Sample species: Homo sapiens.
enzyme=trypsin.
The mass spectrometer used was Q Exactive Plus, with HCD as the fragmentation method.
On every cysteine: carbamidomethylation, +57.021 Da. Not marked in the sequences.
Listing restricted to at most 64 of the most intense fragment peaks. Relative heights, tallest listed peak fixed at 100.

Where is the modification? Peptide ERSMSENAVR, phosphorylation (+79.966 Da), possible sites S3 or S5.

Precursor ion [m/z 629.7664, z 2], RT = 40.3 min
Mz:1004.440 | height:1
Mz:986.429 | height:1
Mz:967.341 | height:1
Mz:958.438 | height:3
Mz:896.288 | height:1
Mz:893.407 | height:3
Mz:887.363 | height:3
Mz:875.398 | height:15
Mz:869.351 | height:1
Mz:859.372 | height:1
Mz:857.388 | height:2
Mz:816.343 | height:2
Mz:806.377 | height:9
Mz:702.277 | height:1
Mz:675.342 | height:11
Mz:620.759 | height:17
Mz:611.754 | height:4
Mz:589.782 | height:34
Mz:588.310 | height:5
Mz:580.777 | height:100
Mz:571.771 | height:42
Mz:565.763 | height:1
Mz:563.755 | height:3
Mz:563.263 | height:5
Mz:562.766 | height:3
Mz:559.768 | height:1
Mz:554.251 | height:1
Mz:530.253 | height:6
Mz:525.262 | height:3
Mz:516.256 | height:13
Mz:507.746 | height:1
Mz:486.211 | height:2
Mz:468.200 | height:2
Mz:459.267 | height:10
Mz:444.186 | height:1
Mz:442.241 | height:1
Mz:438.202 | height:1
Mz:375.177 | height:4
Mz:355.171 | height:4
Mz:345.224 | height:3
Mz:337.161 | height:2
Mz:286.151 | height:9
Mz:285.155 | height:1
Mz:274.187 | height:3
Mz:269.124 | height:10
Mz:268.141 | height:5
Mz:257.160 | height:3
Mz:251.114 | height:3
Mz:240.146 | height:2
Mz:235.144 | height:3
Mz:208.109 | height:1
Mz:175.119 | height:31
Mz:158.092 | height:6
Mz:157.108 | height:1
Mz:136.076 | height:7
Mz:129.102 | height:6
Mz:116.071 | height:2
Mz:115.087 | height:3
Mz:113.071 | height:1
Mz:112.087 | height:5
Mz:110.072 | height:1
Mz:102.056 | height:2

The site is S3, and the peptide is written ERS(+79.97)MSENAVR. Judged by y6 at 675.342 and y7 at 806.377, the fit is to S3 and not to S5.

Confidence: 99%
Interpreted peaks: 175.119 y1 +R, 274.187 y2 +V, 345.224 y3 +A, 459.267 y4 +N, 588.310 y5 +E, 675.342 y6 +S, 806.377 y7 +M, 286.151 b2 +ER, 157.108 y1-18, 158.092 y1-17, 257.160 y2-17, 442.241 y4-17, 875.398 y8-98, 438.202 y8-98^2+, 516.256 y9-98^2+, 268.141 b2-18, 269.124 b2-17, 355.171 b3-98, 486.211 b4-98, 896.288 b7-18, 887.363 b8-98, 967.341 b8-18, 444.186 b8-98^2+, 986.429 b9-98, 102.056 a1, 580.777 p-98^2+, 620.759 p-18^2+, 285.155 internal-NAV, 112.087 imm(R-17)